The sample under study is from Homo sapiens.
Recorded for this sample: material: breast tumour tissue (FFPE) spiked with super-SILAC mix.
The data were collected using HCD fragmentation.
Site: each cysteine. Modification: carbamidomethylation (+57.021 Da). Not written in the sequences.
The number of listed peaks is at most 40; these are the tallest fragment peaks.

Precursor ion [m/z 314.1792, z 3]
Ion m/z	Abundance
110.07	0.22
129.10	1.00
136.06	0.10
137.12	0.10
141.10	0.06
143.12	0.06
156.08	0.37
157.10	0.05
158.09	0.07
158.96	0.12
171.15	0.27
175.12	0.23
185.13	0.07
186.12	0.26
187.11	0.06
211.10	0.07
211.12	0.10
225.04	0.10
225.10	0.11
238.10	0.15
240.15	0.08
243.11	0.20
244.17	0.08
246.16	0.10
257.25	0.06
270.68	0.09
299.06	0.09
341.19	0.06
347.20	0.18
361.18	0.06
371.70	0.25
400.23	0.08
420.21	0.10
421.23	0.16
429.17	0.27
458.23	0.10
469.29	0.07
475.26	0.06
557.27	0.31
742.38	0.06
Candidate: VVGKKGESH
Probability: 99%
Other possibilities: none
Mods: none
Theoretical neutral mass: 939.5138 Da
Residues whose order the peaks leave open: G3-K4, G6-E7
Fragment ions: 110.07: imm H, 156.08: y1, 171.15: a2, 225.10: y2-H2O, 243.11: y2, 371.70: y7++, 421.23: y8++, 429.17: y4, 557.27: y5, 742.38: y7